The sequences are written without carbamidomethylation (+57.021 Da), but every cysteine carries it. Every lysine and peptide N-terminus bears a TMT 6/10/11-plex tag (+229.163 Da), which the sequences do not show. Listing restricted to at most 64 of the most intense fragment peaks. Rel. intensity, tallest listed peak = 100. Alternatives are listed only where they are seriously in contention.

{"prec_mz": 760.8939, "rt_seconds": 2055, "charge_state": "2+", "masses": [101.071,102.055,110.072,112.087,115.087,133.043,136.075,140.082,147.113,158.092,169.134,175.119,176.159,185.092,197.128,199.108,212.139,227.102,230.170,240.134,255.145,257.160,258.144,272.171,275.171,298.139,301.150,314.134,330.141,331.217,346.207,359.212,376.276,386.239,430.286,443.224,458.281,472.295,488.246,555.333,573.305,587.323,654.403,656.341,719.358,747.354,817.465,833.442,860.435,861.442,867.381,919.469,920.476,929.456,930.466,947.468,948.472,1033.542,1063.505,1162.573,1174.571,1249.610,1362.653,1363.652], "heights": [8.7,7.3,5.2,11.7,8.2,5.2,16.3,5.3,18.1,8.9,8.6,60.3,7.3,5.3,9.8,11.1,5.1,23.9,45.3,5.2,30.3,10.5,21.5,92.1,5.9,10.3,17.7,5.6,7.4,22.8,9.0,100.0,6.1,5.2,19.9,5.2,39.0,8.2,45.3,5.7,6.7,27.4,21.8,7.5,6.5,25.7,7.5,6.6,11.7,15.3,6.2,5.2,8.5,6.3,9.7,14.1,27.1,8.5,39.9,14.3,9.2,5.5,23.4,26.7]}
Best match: EVPVYTDSEPR
Reliability: almost certain, 99%
Modifications: only the fixed ones
Chemical formula: C64[13C]4H106N15[15N]O23
Explained intensity: 61%
Backbone bonds with an ion: 8 of 10
Protein match: Constitutive coactivator of peroxisome proliferator-activated receptor gamma (FAM120B, Q96EK7)
Residues: 364-374
Organism: Homo sapiens
Precursor neutral mass: 1519.773 Da
Order taken from the database: T6-D7, S8-E9
Interpreted peaks: imm(E) (102.055); imm(R-NH3) (112.087); imm(Y) (136.075); y1-NH3+ (158.092); int VP-CO (169.134); y1+ (175.119); int VP (197.128); int EP-CO (199.108); int EP (227.102); intact tag (230.170); y2-NH3+ (255.145); y2+ (272.171); int SEP (314.134); a1+ (331.217); b1+ (359.212); a2+ (430.286); b2+ (458.281); y4+ (488.246); b3+ (555.333); b4+ (654.403); b5+ (817.465); y7+ (867.381); b7+ (1033.542); y9+ (1063.505); y10+ (1162.573); b9+ (1249.610)

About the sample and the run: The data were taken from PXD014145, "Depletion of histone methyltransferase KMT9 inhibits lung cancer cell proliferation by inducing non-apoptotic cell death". Species: Homo sapiens. Sample conditions: strain: A549; material: cells; time: 3 days after transfection; medium: DMEM with 10% fetal calf serum; mixed conditions: siControl and siKMT9alpha knock-down, 4 replicates each. The digesting enzyme was trypsin. MS instrument: Q Exactive | fragmentation: HCD.